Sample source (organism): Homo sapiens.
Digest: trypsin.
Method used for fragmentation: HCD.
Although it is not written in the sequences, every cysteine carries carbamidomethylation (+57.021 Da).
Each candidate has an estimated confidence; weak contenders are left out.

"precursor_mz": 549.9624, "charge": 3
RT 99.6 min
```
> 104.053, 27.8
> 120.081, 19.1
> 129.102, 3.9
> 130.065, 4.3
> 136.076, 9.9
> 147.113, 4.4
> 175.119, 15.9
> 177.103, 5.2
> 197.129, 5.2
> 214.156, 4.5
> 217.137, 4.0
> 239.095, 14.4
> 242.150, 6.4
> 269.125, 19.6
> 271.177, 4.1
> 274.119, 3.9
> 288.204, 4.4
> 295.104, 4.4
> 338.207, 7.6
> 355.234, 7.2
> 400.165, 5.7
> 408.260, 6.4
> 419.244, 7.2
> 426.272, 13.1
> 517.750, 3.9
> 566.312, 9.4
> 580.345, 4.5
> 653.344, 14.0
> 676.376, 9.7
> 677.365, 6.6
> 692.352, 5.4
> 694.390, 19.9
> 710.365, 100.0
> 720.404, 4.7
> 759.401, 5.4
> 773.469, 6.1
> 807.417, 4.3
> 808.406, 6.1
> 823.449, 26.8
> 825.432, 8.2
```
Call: QLLAPGNMLGSFMIR
Reliability: 0.99
Modifications: none; Elemental formula: C73H122N20O19S2; Error: +1.0 ppm; From protein: Tyrosine-protein kinase HCK (HCK, P08631); Position in protein: 157-171; Measured neutral mass: 1646.865 Da
Explained peaks:
```
> 104.053, 27.8 [imm. M]
> 120.081, 19.1 [imm. F]
> 129.102, 3.9 [none]
> 130.065, 4.3 [none]
> 136.076, 9.9 [none]
> 147.113, 4.4 [none]
> 175.119, 15.9 [y1]
> 177.103, 5.2 [none]
> 197.129, 5.2 [none]
> 214.156, 4.5 [a2]
> 217.137, 4.0 [none]
> 239.095, 14.4 [none]
> 242.150, 6.4 [b2]
> 269.125, 19.6 [internal-PGN]
> 271.177, 4.1 [y2-17]
> 274.119, 3.9 [none]
> 288.204, 4.4 [y2]
> 295.104, 4.4 [none]
> 338.207, 7.6 [b3-17]
> 355.234, 7.2 [b3]
> 400.165, 5.7 [internal-PGNM]
> 408.260, 6.4 [b4-18]
> 419.244, 7.2 [y3]
> 426.272, 13.1 [b4]
> 517.750, 3.9 [none]
> 566.312, 9.4 [y4]
> 580.345, 4.5 [b6]
> 653.344, 14.0 [y5]
> 676.376, 9.7 [b7-18]
> 677.365, 6.6 [b7-17]
> 692.352, 5.4 [y6-18]
> 694.390, 19.9 [b7]
> 710.365, 100.0 [y6]
> 720.404, 4.7 [none]
> 759.401, 5.4 [none]
> 773.469, 6.1 [none]
> 807.417, 4.3 [b8-18]
> 808.406, 6.1 [b8-17]
> 823.449, 26.8 [y7]
> 825.432, 8.2 [b8]
```